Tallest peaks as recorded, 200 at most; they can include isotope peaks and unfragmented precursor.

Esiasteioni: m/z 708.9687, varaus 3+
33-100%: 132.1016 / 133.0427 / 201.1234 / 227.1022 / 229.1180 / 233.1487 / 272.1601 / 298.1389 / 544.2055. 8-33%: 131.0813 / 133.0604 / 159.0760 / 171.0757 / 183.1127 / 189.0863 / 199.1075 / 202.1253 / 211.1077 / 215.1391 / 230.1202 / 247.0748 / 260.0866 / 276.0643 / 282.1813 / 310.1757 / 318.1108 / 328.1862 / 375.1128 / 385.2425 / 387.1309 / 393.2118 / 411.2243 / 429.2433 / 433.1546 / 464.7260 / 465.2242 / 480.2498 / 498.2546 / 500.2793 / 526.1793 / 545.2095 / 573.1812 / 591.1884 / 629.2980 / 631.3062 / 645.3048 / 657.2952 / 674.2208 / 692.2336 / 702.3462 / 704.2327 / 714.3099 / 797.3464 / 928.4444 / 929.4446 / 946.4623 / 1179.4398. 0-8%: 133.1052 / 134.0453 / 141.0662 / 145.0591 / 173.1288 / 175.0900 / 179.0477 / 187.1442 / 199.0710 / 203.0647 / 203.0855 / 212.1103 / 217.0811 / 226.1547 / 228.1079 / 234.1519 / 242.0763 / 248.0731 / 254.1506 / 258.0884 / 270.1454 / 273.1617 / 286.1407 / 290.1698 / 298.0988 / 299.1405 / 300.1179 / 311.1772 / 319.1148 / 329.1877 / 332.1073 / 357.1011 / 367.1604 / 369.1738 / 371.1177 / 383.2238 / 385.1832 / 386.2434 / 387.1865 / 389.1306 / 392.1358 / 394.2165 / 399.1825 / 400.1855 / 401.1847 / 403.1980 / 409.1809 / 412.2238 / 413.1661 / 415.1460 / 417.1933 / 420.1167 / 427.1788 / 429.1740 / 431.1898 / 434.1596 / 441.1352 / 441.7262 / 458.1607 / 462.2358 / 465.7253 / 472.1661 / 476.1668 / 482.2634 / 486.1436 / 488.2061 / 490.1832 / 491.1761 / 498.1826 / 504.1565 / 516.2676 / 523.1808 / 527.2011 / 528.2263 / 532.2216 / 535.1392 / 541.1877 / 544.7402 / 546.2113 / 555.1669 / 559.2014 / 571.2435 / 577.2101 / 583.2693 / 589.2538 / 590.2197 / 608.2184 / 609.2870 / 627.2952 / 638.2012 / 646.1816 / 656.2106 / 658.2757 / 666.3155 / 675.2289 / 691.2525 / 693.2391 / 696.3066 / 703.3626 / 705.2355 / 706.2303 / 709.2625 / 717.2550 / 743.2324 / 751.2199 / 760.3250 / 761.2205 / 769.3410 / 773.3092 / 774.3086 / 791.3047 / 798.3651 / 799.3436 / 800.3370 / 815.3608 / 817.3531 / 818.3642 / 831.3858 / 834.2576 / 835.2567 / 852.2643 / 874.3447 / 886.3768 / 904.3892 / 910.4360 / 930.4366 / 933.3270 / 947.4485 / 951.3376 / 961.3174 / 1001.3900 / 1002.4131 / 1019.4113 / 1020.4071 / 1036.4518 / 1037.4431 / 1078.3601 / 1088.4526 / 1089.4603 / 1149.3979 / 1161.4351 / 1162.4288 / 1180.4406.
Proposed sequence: EVVTSEDGSDC[+57.0215]PEAMDLGTL, 90%
Mods: carbamidomethylation on C11
Molecular formula: C85H137N21O38S2
Mass error: -1.5 ppm
Share of listed intensity explained: 64%
Backbone bonds with an ion: 12 of 19
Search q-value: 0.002
From protein: Fibrinogen alpha chain (FGA, P02671)
Residues the ladder does not order: E1-V2, T4-S5, P12-L17
Peak annotations: 131.0813 is internal GT-CO | 132.1016 is y1+ | 133.0427 is immonium C(cam) | 133.1052 is y1+ M+1 | 134.0453 is immonium C(cam) M+1 | 141.0662 is internal GT-H2O | 145.0591 is internal GS | 159.0760 is internal GT | 171.0757 is internal TS-H2O | 175.0900 is internal AM-CO | 189.0863 is internal TS | 199.0710 is internal SE-H2O | 199.1075 is internal PE-CO | 201.1234 is a2+ | 202.1253 is a2+ M+1 | 203.0647 is internal SD | 203.0855 is internal AM | 211.1077 is b2-H2O+ | 212.1103 is b2-H2O+ M+1 | 215.1391 is y2-H2O+ | 217.0811 is internal SE | 227.1022 is internal PE | 228.1079 is internal PE M+1 | 229.1180 is b2+ | 230.1202 is b2+ M+1 | 233.1487 is y2+ | 234.1519 is y2+ M+1 | 242.0763 is internal DGS-H2O | 247.0748 is internal MD | 258.0884 is internal C[+57.0215]P | 260.0866 is internal DGS | 272.1601 is y3-H2O+ | 273.1617 is y3-H2O+ M+1 | 276.0643 is internal DC[+57.0215] | 286.1407 is internal DLG | 290.1698 is y3+ | 298.1389 is internal PEA | 299.1405 is internal PEA M+1 | 310.1757 is b3-H2O+ | 311.1772 is b3-H2O+ M+1 | 318.1108 is internal AMD | 319.1148 is internal AMD M+1 | 328.1862 is b3+ | 329.1877 is b3+ M+1 | 332.1073 is internal SED | 375.1128 is internal DGSD | 385.2425 is y4-H2O+ | 386.2434 is y4-H2O+ M+1 | 387.1309 is internal C[+57.0215]PE | 387.1865 is internal DLGT | 389.1306 is internal SEDG | 411.2243 is b4-H2O+ | 412.2238 is b4-H2O+ M+1 | 417.1933 is internal VTSE | 420.1167 is internal GSDC[+57.0215] | 433.1546 is internal TSED | 434.1596 is internal TSED M+1 | 498.2546 is b5-H2O+ | 516.2676 is b5+ | 544.2055 is internal PEAMD | 545.2095 is internal PEAMD M+1 | 546.2113 is internal PEAMD M+2 | 627.2952 is b6-H2O+ | 631.3062 is y6-H2O+ | 645.3048 is b6+ | 702.3462 is y7-H2O+ | 760.3250 is b7+ | 799.3436 is b8-H2O+ | 817.3531 is b8+ | 831.3858 is y8-H2O+ | 886.3768 is b9-H2O+ | 904.3892 is b9+ | 928.4444 is y9-H2O+ | 929.4446 is y9-H2O+ M+1 | 946.4623 is y9+ | 1001.3900 is b10-H2O+ | 1019.4113 is b10+ | 1020.4071 is b10+ M+1 | 1161.4351 is b11-H2O+ | 1162.4288 is b11-H2O+ M+1 | 1179.4398 is b11+ | 1180.4406 is b11+ M+1

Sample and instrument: The sample comes from Homo sapiens. Experimental condition: material: L-PRF conditioned medium; extract: conditioned medium, 3 kDa ultrafiltration. Digestion was done with trypsin. Spectra from LTQ Orbitrap Elite, fragmentation method HCD.